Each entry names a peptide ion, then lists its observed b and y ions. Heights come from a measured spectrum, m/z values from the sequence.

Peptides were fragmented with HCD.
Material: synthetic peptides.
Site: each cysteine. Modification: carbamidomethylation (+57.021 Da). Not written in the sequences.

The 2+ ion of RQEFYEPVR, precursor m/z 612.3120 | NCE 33
175.12 99 y1
274.19 1 y2
285.17 5 b2
362.67 2 b5^2
371.24 83 y3
414.21 18 b3
427.20 4 b6^2
475.72 2 b7^2
500.28 6 y4
525.26 4 b8^2
561.28 14 b4
663.35 8 y5
724.34 20 b5
810.41 22 y6
853.38 100 b6
939.46 17 y7
950.44 4 b7
1049.51 28 b8
1067.52 28 y8

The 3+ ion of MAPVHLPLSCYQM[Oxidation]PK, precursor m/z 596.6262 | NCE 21
203.08 32 b2
244.17 4 y2
341.67 1 y5^2
373.70 1 b7^2
391.20 2 y3
421.68 5 y6^2
430.25 4 b8^2
465.20 7 y7^2
473.76 2 b9^2
519.26 6 y4
536.26 1 b5
553.78 2 b10^2
570.26 11 y9^2
626.81 2 y10^2
649.35 5 b6
682.32 11 y5
695.34 5 y11^2
744.87 1 y12^2
793.40 100 y13^2
828.92 21 y14^2
842.35 6 y6
859.49 2 b8
929.39 7 y7
1139.52 6 y9

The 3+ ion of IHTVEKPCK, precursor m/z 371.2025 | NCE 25
147.11 7 y1
202.60 8 y3^2
251.15 55 b2
307.14 10 y2
352.20 9 b3
380.70 7 y6^2
404.20 97 y3
431.23 74 y7^2
499.76 100 y8^2
532.29 8 y4
580.31 8 b5
661.33 36 y5
760.40 9 y6

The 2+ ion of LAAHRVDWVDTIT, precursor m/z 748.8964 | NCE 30
120.07 4 y1
185.13 8 b2
233.15 12 y2
256.17 2 b3
382.21 10 b7^2
393.22 2 b4
475.25 31 b8^2
524.79 29 b9^2
549.33 5 b5
582.30 100 b10^2
632.83 79 b11^2
648.39 5 b6
689.37 7 b12^2
763.42 21 b7
949.50 13 b8
1048.57 14 b9
1104.57 1 y9
1163.60 19 b10
1264.64 15 b11
1312.66 1 y11

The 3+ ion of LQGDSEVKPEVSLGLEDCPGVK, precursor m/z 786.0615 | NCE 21
147.11 7 y1
242.15 63 b2
299.17 4 b3
400.26 11 y4
414.20 7 b4
459.22 7 y8^2
487.73 4 y9^2
544.28 11 y10^2
560.29 11 y5
587.79 4 y11^2
591.80 7 b11^2
630.27 4 b6
635.32 15 b12^2
675.31 22 y6
691.86 19 b13^2
720.37 22 b14^2
729.34 19 b7
750.37 7 y14^2
776.91 15 b15^2
804.36 41 y7
814.42 7 y15^2
841.44 15 b16^2
857.44 4 b8
863.96 7 y16^2
898.95 7 b17^2
917.44 19 y8
971.99 15 y18^2
974.46 59 y9
978.96 4 b18^2
1029.51 7 y19^2
1058.02 100 y20^2
1087.55 7 y10
1105.54 4 b21^2
1174.58 7 y11
1182.60 4 b11
1269.63 4 b12

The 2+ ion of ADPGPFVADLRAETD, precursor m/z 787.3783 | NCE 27
235.09 2 y2
341.15 2 b4
585.27 2 b6
591.27 2 y5
617.31 13 y11^2
645.82 2 y12^2
684.34 6 b7
694.35 100 y13^2
704.36 7 y6
751.86 3 y14^2
819.38 4 y7
890.42 13 y8
989.49 5 y9
1136.56 2 y10
1233.61 4 y11
1290.63 4 y12

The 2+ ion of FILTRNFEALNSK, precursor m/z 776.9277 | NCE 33
147.11 52 y1
234.14 100 y2
261.16 42 b2
348.19 71 y3
374.24 3 b3
461.27 23 y4
511.28 10 b8^2
532.31 32 y5
546.80 13 b9^2
590.31 6 y10^2
631.39 10 b5
646.85 16 y11^2
661.35 6 y6
703.39 6 y12^2
703.88 10 b12^2
745.44 10 b6
808.42 3 y7
892.50 13 b7
922.46 6 y8
1021.55 71 b8
1078.56 3 y9
1092.58 81 b9
1179.61 13 y10
1205.67 74 b10
1292.70 29 y11
1319.71 52 b11
1406.74 13 b12